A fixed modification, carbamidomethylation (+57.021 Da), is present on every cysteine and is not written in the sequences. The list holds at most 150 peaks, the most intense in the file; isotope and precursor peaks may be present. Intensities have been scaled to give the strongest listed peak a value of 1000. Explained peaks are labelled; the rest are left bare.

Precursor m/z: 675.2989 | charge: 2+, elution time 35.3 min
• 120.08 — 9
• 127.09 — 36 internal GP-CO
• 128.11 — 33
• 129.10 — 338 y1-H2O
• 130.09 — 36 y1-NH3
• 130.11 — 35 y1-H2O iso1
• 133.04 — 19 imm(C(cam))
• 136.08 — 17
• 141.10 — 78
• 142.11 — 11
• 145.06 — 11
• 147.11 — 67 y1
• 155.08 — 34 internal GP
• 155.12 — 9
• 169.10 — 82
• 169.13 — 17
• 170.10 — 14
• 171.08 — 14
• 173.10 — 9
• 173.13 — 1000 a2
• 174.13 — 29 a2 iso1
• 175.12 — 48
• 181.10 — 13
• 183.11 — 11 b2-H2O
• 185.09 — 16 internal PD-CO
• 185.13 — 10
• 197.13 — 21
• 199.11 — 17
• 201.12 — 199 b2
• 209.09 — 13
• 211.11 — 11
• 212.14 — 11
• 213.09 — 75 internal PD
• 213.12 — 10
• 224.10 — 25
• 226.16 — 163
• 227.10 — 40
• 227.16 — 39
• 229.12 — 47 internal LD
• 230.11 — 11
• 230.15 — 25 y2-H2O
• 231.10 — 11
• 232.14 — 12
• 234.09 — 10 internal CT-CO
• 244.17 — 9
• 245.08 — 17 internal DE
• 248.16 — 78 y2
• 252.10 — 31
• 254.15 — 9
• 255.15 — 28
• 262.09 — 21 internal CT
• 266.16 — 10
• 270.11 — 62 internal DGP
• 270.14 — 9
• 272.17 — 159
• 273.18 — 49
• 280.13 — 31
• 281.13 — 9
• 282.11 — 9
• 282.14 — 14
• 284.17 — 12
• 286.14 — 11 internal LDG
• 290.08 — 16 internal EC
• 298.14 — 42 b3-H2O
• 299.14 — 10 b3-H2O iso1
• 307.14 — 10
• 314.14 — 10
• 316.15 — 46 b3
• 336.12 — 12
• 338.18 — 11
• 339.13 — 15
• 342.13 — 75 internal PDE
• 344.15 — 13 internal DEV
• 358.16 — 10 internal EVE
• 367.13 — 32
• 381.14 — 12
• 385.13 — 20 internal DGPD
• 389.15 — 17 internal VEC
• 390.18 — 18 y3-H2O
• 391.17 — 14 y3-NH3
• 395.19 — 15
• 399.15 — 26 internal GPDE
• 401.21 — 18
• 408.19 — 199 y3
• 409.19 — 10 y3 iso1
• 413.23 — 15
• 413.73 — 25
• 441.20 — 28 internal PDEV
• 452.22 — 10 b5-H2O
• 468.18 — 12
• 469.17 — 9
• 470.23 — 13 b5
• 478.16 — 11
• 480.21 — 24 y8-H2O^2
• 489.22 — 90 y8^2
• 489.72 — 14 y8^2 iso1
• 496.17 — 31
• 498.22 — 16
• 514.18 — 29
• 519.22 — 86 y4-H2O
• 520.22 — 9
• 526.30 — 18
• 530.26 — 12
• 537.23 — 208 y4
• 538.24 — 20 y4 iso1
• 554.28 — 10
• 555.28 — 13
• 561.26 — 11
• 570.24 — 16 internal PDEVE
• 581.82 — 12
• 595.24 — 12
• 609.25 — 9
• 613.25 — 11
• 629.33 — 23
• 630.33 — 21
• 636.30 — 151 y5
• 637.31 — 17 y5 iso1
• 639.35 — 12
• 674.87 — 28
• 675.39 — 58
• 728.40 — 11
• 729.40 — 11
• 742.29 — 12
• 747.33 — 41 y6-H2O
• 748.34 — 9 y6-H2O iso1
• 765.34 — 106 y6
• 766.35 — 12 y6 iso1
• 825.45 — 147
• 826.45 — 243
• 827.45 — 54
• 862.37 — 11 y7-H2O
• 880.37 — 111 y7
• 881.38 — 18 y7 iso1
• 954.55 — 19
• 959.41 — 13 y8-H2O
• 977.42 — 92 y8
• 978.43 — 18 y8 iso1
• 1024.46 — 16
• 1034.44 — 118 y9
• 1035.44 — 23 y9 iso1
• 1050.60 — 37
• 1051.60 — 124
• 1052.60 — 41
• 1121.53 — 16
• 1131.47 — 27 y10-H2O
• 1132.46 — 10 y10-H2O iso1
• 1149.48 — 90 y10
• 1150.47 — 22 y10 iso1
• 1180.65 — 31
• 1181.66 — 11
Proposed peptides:
* SLDGPDEVECTK (0.99)
Molecular formula: C54H88N14O24S
Monoisotopic mass: 1348.5817 Da
Precursor mass error: +1.2 ppm
Intensity explained: 62%
Cleavages seen: 10 of 11
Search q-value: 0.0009
Peptide ends: one end was not made by the enzyme

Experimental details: For digestion, trypsin was used. Instrument = Q Exactive; fragmentation = HCD.